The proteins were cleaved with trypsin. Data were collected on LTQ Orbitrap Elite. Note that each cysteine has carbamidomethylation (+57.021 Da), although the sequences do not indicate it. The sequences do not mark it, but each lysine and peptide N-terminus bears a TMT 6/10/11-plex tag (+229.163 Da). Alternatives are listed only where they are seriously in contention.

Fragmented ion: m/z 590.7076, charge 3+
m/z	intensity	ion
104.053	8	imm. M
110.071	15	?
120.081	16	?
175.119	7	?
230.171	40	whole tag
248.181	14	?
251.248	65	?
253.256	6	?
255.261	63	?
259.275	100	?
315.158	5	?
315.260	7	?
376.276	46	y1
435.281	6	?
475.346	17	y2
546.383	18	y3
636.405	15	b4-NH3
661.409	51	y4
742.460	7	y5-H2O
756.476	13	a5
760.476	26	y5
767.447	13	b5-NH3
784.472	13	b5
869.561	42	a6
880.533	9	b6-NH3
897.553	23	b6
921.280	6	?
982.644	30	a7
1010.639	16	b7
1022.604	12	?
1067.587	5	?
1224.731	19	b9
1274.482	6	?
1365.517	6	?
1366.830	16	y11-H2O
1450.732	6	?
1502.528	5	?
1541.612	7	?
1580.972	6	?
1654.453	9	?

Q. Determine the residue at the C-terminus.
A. Lysine, K.

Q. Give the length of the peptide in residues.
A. Length: 12 residues.

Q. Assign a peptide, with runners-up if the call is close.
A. RPIGMLLVDAVK [99%]